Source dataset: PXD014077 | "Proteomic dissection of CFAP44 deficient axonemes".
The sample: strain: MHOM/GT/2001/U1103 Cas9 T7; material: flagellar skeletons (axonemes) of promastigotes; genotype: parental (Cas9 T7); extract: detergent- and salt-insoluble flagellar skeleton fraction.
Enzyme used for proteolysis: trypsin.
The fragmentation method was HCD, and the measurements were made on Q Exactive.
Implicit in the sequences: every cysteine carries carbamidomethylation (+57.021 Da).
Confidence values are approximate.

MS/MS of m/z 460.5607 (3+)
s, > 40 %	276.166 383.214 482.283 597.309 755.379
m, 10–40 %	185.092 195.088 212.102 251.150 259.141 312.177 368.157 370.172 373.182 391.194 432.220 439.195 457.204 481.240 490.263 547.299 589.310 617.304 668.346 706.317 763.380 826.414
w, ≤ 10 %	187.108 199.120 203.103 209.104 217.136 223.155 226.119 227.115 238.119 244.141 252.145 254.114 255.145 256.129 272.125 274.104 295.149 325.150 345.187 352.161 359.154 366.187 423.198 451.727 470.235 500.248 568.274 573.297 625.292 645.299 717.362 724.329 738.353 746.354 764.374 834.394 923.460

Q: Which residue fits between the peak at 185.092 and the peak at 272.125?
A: Gap of 87.033 observed, consistent with residue mass 87.032 for serine (S).

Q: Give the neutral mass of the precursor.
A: Using (m/z − 1.00728) × 3, the mass is 1378.660 Da.

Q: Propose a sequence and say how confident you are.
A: SPSAGGPASADVAHR
Confidence: almost certain, 99%

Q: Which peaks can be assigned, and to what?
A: 185.092 (b2) | 209.104 (internal AH) | 212.102 (internal GGP) | 226.119 (internal GPA) | 238.119 (internal PSA-H2O) | 254.114 (b3-H2O) | 256.129 (internal PSA) | 272.125 (b3) | 274.104 (internal SAD) | 295.149 (y2-NH3) | 312.177 (y2) | 325.150 (b4-H2O) | 366.187 (y3-NH3) | 370.172 (internal PSAGG) | 383.214 (y3) | 423.198 (internal DVAH) | 439.195 (b6-H2O) | 457.204 (b6) | 482.283 (y4) | 597.309 (y5) | 625.292 (b8) | 668.346 (y6) | 738.353 (y7-NH3) | 755.379 (y7) | 826.414 (y8) | 923.460 (y9)
Probably co-isolated: RSEPFQR, charge 2, m/z 460.24; its peaks: 244.141 (b2) | 373.182 (b3) | 470.235 (b4) | 547.299 (y4) | 617.304 (b5)